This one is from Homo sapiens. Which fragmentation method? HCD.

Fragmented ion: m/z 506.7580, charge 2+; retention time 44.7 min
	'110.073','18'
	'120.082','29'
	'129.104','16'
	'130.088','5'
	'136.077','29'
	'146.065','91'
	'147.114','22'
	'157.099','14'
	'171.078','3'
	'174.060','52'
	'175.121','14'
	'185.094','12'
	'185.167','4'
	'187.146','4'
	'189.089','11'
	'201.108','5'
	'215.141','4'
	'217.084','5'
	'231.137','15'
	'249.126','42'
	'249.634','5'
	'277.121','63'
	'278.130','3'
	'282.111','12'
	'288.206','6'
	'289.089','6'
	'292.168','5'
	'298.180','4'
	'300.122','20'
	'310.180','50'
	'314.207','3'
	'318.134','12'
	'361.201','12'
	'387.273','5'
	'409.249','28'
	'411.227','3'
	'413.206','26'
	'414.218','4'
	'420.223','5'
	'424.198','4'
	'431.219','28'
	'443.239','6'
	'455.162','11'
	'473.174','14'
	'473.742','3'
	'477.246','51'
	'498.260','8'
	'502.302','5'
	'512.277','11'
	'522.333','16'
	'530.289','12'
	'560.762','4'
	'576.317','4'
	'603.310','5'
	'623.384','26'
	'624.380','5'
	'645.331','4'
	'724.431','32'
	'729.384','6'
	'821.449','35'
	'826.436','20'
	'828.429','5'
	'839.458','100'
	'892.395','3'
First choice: [Acetyl]-MDTTLVYK
Certainty: confident
Elemental formula: C45H73N9O15S
Theoretical neutral mass: 1011.4947 Da
Mass error: +6.7 ppm
Explained intensity: 57%
Species: Homo sapiens
Neutral mass: 1011.501 Da
Fragment ions: [(839.458, "y7"), (146.065, "a1"), (174.060, "b1"), (310.180, "y2"), (821.449, "y7-H2O"), (724.431, "y6"), (136.077, "immonium Y"), (431.219, "int. DTTL"), (409.249, "y3"), (623.384, "y5"), (147.114, "y1"), (300.122, "int. DTT-H2O"), (522.333, "y4"), (129.104, "y1-H2O"), (473.174, "b4-H2O"), (318.134, "int. DTT"), (189.089, "int. DT-CO"), (289.089, "b2"), (130.088, "y1-NH3"), (217.084, "int. DT"), (292.168, "y2-H2O"), (187.146, "int. TL-CO"), (215.141, "int. TL"), (411.227, "y7-H2O++")]